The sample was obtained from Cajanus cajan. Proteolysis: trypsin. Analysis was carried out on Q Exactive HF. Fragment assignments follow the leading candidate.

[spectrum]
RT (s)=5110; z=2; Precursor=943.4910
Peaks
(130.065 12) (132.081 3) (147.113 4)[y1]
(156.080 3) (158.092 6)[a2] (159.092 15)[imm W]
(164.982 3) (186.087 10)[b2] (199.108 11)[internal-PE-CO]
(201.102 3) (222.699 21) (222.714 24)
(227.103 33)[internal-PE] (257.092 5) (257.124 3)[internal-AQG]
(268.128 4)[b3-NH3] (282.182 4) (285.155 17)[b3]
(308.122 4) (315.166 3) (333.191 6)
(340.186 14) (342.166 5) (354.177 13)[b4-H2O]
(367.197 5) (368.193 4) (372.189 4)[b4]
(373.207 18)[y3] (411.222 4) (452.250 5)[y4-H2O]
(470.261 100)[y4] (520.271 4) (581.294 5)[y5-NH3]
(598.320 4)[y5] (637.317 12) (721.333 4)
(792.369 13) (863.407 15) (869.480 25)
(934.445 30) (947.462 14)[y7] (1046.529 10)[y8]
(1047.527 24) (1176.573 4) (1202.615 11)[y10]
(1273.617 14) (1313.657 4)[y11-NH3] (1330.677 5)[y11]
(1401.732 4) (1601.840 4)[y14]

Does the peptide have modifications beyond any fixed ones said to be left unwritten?
No reportable modification.

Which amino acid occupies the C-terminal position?
Residue: lysine (K).

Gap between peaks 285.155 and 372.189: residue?
The spacing comes out at 87.034. That corresponds to serine (S), residue mass 87.032.

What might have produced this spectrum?
NAVSLAQGVVYWQPPEK
Conf.: 0.99
Other possibilities: none found

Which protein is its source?
Aspartate aminotransferase (KK1_013742, A0A151SU34), residues 31 to 47.

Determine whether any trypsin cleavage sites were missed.
There are none.

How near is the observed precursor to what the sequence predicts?
The calculated m/z equals 943.4940; accordingly, the error equals -3.2 ppm.